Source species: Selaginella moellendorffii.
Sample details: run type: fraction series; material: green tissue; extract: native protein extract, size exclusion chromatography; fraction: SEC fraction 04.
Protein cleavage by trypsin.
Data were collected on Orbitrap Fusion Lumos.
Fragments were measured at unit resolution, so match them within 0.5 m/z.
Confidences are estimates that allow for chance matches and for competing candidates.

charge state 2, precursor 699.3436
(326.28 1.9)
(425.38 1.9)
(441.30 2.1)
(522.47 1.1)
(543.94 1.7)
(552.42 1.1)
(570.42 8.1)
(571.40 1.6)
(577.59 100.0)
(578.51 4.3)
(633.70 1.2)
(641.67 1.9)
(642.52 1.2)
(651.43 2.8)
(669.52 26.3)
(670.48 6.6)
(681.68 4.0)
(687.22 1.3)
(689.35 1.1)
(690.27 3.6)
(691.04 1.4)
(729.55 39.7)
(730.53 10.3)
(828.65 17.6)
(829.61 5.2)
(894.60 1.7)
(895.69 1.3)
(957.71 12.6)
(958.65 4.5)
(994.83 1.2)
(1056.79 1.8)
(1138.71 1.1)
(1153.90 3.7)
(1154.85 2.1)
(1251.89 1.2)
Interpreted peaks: 729.55 y6, 828.65 y7, 957.71 y8, 1153.90 y10, 577.59 y10++, 441.30 b4, 570.42 b5, 669.52 b6, 1138.71 b10, 552.42 b5-H2O, 651.43 b6-H2O, 571.40 b5 13C, 670.48 b6 13C, 730.53 y6 13C, 829.61 y7 13C, 958.65 y8 13C, 1154.85 y10 13C
Best hit: DEPVEVPEQDLK
Estimated probability: 0.99
Molecular formula: C60H96N14O24
Source protein: Uncharacterized protein (SELMODRAFT_443333, D8S0I6)
Location: 1135-1146
Order not fixed by the main ion series: D1-E2, P3-V4, P7-D10, L11-K12